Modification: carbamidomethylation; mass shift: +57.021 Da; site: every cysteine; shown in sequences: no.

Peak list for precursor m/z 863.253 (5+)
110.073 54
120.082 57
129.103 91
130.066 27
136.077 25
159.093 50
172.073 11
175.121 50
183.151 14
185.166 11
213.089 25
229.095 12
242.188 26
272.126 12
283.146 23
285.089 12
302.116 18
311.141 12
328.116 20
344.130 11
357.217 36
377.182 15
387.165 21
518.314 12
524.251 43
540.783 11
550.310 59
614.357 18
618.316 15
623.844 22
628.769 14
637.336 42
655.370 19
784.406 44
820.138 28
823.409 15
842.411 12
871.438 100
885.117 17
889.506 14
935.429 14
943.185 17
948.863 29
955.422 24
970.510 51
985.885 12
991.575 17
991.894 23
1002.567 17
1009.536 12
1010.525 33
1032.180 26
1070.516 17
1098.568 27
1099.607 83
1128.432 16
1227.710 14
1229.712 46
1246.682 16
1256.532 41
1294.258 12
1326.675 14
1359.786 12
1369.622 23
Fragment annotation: 175.12 y1 +R, 518.31 y4 +SQK, 655.37 y5 +H, 1002.57 y8 +SFI, 1099.61 y9 +P, 550.31 y9 2+, 1246.68 y10 +F, 623.84 y10 2+, 1359.79 y11 +L, 614.36 y15 3+, 1229.71 y20 2+, 820.14 y20 3+, 948.86 y24 3+, 955.42 b8, 1256.53 b10 +WD, 628.77 b10 2+, 1369.62 b11 +L, 387.17 internal-GNNT, 110.07 immonium H, 120.08 immonium F, 136.08 immonium Y, 159.09 immonium W
Plausible peptides:
1. KFYTEDGNWDLVGNNTPIFFIRDPILFPSFIHSQKR (good)
Modified residues: none
Formula: C203H295N51O54
Taxon: Homo sapiens
Neutral mass: 4311.229 Da
Residues the ladder does not order: K1-N8, W9-D10, G13-T16, P17-I21, R22-I25, S29-I31, S33-K35

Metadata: This one is from Homo sapiens. Fragmentation: HCD.